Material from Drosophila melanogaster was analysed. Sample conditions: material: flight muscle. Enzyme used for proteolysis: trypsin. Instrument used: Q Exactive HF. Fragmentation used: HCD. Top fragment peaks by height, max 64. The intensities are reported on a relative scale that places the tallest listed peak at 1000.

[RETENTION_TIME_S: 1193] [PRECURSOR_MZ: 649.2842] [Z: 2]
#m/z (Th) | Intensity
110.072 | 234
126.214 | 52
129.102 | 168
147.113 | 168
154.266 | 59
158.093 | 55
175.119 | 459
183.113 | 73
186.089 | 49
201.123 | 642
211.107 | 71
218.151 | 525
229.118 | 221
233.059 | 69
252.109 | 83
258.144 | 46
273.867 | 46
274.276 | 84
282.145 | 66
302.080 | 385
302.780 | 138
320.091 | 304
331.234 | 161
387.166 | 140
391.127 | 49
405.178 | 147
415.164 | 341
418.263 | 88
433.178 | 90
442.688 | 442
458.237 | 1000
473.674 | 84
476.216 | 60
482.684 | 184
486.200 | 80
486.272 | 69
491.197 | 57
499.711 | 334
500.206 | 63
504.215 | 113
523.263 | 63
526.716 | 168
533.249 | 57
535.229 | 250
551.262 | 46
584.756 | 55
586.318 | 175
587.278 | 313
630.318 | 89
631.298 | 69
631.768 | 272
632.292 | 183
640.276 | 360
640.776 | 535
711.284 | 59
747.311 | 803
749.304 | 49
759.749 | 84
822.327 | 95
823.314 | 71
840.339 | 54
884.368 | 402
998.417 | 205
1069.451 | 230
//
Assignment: EVANHC[Carbamidomethyl]EPGER (prob. 0.99)
Modifications: carbamidomethylation on C6
Molecular formula: C51H80N18O20S
Cleavages seen: 8 of 10
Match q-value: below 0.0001
Measured neutral mass: 1296.554 Da
Fragment ions: y1 175.119, y4 458.237, y5 587.278, y6 747.311, y7 884.368, y7++ 442.688, y8 998.417, y8++ 499.711, y9 1069.451, y9++ 535.229, y10++ 584.756, b2 229.118, b5 551.262, b6 711.284, b7 840.339, y1-NH3 158.093, y8-NH3++ 491.197, y9-NH3++ 526.716, b2-H2O 211.107, b3-H2O 282.145, b5-H2O 533.249, b7-H2O 822.327, b7-NH3 823.314, a2 201.123, a5 523.263, p-H2O++ 640.276, p-NH3++ 640.776, int. AN 186.089, int. NH 252.109, Imm-H 110.072